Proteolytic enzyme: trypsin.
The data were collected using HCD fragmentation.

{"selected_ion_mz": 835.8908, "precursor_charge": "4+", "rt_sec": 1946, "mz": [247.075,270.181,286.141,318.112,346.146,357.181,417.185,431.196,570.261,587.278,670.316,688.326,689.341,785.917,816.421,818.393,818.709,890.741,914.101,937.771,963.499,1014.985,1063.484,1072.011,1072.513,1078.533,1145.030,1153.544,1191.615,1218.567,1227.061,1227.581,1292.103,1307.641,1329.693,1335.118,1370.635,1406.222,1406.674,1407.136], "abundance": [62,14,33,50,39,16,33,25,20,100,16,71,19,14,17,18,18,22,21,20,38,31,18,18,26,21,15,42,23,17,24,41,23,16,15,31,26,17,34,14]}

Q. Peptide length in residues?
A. A total of 29 residues.

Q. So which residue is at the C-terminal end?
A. Lysine, written K.

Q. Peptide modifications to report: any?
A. No modification to report.

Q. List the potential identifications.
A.
1) IAMDVAASEFYNSENKTYDLDFKTPNNDK: secure, 99%

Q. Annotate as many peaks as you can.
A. 247.075 internal MD | 286.141 internal DVA | 318.112 internal AMD | 346.146 internal MDV | 357.181 internal DVAA | 417.185 internal AMDV | 431.196 b4 | 570.261 y5-NH3 | 587.278 y5 | 670.316 y6-H2O | 688.326 y6 | 816.421 y7 | 818.393 y20+++ | 914.101 y23+++ | 937.771 y24+++ | 963.499 y8 | 1014.985 y17++ | 1063.484 y18-NH3++ | 1072.011 y18++ | 1072.513 y18++ iso1 | 1078.533 y9 | 1145.030 y19-NH3++ | 1153.544 y19++ | 1191.615 y10 | 1218.567 y20-NH3++ | 1227.061 y20++ | 1335.118 y22++ | 1370.635 y23++

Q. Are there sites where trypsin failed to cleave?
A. No cut occurred after K16 and K23, so the count is 2.

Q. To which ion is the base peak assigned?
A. m/z 587.278, ion y5, the last 5 residues (PNNDK), charge 1+.

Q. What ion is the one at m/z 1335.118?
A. The ion observed at m/z 1335.118 is y22++. It represents the last 22 residues (SEFYNSENKTYDLDFKTPNNDK), charge 2+.

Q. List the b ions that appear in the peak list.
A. b4.